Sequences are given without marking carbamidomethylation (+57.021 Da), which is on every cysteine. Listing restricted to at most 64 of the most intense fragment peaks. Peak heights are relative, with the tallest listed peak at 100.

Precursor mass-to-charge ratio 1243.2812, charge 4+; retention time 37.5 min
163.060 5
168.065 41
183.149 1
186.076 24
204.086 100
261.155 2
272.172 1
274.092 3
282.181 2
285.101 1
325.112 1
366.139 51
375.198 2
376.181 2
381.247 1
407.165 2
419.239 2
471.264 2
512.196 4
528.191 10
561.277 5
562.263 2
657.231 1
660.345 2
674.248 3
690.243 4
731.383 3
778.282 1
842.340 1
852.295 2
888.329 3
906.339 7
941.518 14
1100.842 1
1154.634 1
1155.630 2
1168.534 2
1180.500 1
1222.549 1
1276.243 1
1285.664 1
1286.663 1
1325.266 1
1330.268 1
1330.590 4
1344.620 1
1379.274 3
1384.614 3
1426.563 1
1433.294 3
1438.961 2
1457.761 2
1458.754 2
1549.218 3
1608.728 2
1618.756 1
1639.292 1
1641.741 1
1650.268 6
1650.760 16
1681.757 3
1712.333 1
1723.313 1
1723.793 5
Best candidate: M(ox)HYDQSQPPYYNVTAMNVPIAVWNGGK, glycosylated (about 1874 Da of glycan, composition uncertain)
Certainty: 90%
Measured neutral mass: 4969.096 Da
Assigned peaks: y(3) (261.155), y(4) (375.198), y(5) (561.277), y(6) (660.345), y(7) (731.383), y(9) (941.518), y(9)²⁺ (471.264), y(11) (1154.634), y(12) (1285.664), y(14) (1457.761), b(2) (285.101), b(6) (778.282), b(7) (906.339), b(11) (1426.563), b(7)-CH4SO (842.340), b(7)-H2O (888.329), HexNAc-2H2O oxonium (168.065), HexNAc-H2O oxonium (186.076), HexNAc oxonium (204.086), HexHexNAc oxonium (366.139), HexHexNAcFuc oxonium (512.196), Hex2HexNAc oxonium (528.191), Y4³⁺ (1276.243), Y1²⁺ (1650.268), int(PIA) (282.181), int(VPIA) (381.247), y(11) M+1 (1155.630), y(12) M+1 (1286.663), y(14) M+1 (1458.754), Y1²⁺ M+1 (1650.760)

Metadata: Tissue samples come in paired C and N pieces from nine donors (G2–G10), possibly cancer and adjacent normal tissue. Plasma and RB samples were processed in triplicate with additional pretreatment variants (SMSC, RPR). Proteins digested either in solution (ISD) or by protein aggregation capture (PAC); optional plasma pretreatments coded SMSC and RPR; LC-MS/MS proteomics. For digestion, trypsin was used. Ion dissociation was performed by HCD.